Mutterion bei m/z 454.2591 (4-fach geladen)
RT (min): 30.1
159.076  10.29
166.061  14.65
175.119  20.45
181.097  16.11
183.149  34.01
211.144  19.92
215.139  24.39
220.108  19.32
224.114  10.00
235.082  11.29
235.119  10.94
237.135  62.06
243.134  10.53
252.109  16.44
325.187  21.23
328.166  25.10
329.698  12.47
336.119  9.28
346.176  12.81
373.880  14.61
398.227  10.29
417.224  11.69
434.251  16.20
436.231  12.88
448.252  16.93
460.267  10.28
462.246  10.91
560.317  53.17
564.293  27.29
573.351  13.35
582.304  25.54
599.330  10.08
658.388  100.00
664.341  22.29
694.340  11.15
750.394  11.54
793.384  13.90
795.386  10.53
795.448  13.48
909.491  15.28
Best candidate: VHPTFIPLNHPLSSVR 99%
Formula: C84H132N24O21
Precursor mass error: +4.1 ppm
Matched intensity: 69%
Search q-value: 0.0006
From protein: Homoserine dehydrogenase (hom, L7VKY5)
Taxon: Thermoclostridium stercorarium
Precursor neutral mass: 1813.007 Da
Order taken from the database: V1-H2, P3-F5, P7-L8, P11-L12, S13-V15
Peak identities:
159.076  10.29 <?>
166.061  14.65 <?>
175.119  20.45 <y1>
181.097  16.11 <?>
183.149  34.01 <internal-IP-CO>
211.144  19.92 <internal-IP>
215.139  24.39 <?>
220.108  19.32 <?>
224.114  10.00 <internal-NH-CO>
235.082  11.29 <?>
235.119  10.94 <internal-HP>
237.135  62.06 <b2>
243.134  10.53 <?>
252.109  16.44 <internal-NH>
325.187  21.23 <internal-PLN>
328.166  25.10 <internal-PTF-H2O>
329.698  12.47 <y6^2>
336.119  9.28 <?>
346.176  12.81 <internal-PTF>
373.880  14.61 <y10^3>
398.227  10.29 <y7^2>
417.224  11.69 <b4-H2O>
434.251  16.20 <?>
436.231  12.88 <?>
448.252  16.93 <y4>
460.267  10.28 <?>
462.246  10.91 <internal-PLNH>
560.317  53.17 <y10^2>
564.293  27.29 <b5-H2O>
573.351  13.35 <?>
582.304  25.54 <b5>
599.330  10.08 <?>
658.388  100.00 <y6>
664.341  22.29 <?>
694.340  11.15 <?>
750.394  11.54 <?>
793.384  13.90 <?>
795.386  10.53 <?>
795.448  13.48 <y7>
909.491  15.28 <y8>

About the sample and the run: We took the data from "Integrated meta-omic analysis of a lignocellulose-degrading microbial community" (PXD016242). Experimental condition: organism: SEM1b microbial consortium (Ruminiclostridium thermocellum, Coprothermobacter proteolyticus, Methanothermobacter thermautotrophicus and others); material: cells from culture; medium: spruce cellulose medium; time: 23 h. Digestion enzyme: trypsin. Acquisition: HCD on Q Exactive.